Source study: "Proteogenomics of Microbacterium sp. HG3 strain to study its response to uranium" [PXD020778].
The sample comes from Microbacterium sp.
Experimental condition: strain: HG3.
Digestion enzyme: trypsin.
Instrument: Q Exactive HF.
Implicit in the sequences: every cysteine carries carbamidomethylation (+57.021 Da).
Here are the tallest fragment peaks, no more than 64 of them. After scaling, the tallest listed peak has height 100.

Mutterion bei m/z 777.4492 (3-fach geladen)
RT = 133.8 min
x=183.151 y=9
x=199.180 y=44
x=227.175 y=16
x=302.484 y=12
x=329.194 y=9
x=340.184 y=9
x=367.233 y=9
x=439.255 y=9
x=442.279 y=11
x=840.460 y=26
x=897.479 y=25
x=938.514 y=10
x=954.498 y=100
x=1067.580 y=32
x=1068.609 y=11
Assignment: LISALLDPIEVVIGGPATELGPR [0.90]
Elemental formula: C106H180N26O32
Monoisotopic mass: 2329.3257 Da
Matched intensity: 87%
Bond coverage: 7 of 22
Protein: ROK family protein (MLI01_00590, A0A4Y4B4R9)
Order not fixed by the main ion series: S3-V12, P16-E19, G21-R23
Fragment matches: a2 (199.18), b2 (227.18), y3 (329.19), int. PIE (340.18), b4-H2O (367.23), int. LLDP (439.26), y4 (442.28), y8 (840.46), y9 (897.48), y10 (954.50), y11 (1067.58)